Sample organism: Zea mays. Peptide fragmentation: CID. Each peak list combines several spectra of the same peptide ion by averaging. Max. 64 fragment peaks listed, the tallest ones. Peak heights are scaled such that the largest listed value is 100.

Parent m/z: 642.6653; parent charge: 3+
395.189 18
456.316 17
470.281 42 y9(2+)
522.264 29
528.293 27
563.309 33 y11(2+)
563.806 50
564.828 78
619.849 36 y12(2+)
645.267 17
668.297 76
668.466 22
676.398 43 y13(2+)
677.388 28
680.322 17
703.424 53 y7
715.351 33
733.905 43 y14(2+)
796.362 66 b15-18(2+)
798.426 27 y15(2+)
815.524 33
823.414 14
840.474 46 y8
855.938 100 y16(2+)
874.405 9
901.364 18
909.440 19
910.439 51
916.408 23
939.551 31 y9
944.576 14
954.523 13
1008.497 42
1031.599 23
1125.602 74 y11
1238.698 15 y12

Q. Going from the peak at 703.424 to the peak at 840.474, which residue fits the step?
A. Observed 137.050, residue mass 137.059, matched to histidine (H).

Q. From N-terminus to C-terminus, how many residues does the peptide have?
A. The peptide is 18 residues long.

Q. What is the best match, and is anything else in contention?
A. TNDEDLIADVHVLSSGLK
Match confidence: 99%

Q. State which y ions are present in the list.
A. y7, y8, y9, y11, y12, y13, y14, y15 and y16.

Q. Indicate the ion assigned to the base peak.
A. You are looking at y16(2+) at m/z 855.938, which corresponds to the last 16 residues (DEDLIADVHVLSSGLK), charge 2+.

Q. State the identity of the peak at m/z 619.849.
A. m/z 619.849 is assigned as y12(2+), that is, the last 12 residues (IADVHVLSSGLK), charge 2+.